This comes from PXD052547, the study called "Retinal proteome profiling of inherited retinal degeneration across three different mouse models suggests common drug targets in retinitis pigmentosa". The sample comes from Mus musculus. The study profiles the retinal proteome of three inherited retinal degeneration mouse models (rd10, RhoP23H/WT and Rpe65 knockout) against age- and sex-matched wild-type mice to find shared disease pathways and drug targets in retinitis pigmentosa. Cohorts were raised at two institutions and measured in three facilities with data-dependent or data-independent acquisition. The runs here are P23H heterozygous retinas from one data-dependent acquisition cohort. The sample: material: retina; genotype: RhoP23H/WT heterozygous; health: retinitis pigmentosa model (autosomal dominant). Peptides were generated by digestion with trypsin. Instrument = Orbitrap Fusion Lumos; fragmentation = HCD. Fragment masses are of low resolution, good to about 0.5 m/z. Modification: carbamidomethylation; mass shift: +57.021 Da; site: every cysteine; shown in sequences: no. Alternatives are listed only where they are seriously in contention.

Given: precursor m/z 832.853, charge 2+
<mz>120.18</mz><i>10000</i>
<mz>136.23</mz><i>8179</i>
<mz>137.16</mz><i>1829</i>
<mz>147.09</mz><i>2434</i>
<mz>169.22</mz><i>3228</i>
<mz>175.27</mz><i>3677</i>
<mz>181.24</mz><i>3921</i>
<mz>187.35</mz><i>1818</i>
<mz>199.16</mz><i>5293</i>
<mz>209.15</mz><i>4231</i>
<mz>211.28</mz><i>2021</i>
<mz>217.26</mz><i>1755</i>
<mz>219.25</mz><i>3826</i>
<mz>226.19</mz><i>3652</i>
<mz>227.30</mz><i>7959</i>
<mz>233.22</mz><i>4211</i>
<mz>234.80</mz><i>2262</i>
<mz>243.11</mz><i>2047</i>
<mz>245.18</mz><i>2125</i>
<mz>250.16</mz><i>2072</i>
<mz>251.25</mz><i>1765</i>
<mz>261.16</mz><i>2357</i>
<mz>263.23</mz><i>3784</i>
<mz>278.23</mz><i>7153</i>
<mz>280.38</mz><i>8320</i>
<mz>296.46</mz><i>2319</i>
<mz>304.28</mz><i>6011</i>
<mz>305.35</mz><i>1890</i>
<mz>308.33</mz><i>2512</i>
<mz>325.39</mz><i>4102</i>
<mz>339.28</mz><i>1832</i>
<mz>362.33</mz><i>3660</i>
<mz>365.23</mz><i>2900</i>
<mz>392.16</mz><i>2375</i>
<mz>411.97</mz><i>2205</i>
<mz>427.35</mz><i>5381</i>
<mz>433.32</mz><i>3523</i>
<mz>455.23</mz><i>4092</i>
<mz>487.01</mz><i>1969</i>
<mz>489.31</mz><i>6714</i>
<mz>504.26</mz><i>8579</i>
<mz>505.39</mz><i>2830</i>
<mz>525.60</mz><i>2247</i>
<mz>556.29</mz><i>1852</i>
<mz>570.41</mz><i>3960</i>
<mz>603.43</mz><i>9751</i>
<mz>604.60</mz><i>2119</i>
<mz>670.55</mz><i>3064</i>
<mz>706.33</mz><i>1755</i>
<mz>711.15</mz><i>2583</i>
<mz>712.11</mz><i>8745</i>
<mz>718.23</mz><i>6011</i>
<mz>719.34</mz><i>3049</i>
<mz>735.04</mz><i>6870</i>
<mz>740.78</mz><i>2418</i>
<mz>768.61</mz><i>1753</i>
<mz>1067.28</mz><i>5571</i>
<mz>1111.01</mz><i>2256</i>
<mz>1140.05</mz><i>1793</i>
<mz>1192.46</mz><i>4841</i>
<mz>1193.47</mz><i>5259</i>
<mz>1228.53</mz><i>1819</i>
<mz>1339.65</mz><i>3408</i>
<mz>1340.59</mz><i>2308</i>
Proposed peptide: EPVFDEDDDVAEER (99%)
Molecular formula: C69H101N17O31
Calculated monoisotopic mass: 1663.6849 Da
Backbone bonds with an ion: 10 of 13
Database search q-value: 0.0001
Species: Mus musculus
Neutral mass: 1663.691 Da
Residues the ladder does not order: D5-D8
Identified fragments: 175.27 [y1] | 304.28 [y2] | 433.32 [y3] | 504.26 [y4] | 603.43 [y5] | 718.23 [y6] | 1192.46 [y10] | 1339.65 [y11] | 670.55 [y11 2+] | 768.61 [y13 2+] | 227.30 [b2] | 209.15 [b2-H2O] | 308.33 [b3-H2O] | 455.23 [b4-H2O] | 570.41 [b5-H2O] | 199.16 [a2] | 120.18 [immonium F] | 505.39 [y4 13C] | 604.60 [y5 13C] | 719.34 [y6 13C] | 1340.59 [y11 13C]